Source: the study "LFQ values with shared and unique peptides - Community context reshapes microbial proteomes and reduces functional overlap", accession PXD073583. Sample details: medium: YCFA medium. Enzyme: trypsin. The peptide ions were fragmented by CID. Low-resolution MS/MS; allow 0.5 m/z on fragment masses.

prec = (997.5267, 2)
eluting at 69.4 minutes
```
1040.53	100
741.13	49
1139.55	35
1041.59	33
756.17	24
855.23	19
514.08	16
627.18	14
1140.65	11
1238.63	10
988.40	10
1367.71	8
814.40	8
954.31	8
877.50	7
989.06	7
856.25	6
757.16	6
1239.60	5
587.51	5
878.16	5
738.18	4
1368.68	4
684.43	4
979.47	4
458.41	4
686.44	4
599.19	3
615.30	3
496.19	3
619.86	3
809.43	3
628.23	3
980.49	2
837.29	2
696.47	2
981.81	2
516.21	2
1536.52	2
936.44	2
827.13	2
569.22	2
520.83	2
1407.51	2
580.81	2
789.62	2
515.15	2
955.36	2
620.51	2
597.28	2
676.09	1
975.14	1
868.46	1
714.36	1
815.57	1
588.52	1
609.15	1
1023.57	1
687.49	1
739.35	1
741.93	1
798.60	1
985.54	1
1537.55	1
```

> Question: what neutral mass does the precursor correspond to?
1993.039 Da, i.e. (m/z − 1.00728) × 2.

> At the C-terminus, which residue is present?
That is arginine (R).

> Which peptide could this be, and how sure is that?
#1 [-17.0265]-QETGDIEVVPEKVEILGR, probability 99%

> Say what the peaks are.
b5-H2O+ 496.19, b5+ 514.08, b5+ iso1 515.15, a6+ 599.19, b6-H2O+ 609.15, y11++ 619.86, b6+ 627.18, b6+ iso1 628.23, y12++ 684.43, y6+ 686.44, y6+ iso1 687.49, b7-H2O+ 738.18, b7-H2O+ iso1 739.35, y13++ 741.13, b7+ 756.17, b7+ iso1 757.16, y7+ 814.40, y7+ iso1 815.57, b8-H2O+ 837.29, b8+ 855.23, b8+ iso1 856.25, y16++ 877.50, b9-H2O+ 936.44, b9+ 954.31, b9+ iso1 955.36, prec-H2O++ 988.40, y9+ 1040.53, y9+ iso1 1041.59, y10+ 1139.55, y10+ iso1 1140.65, y11+ 1238.63, y11+ iso1 1239.60, y12+ 1367.71, y12+ iso1 1368.68, b14+ 1536.52, b14+ iso1 1537.55

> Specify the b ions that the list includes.
b5, b6, b7, b8, b9 and b14.

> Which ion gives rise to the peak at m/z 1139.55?
The peak at m/z 1139.55 is y10+: the last 10 residues (VPEKVEILGR), charge 1+.

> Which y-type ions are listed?
y6, y7, y9, y10, y11, y12, y13 and y16.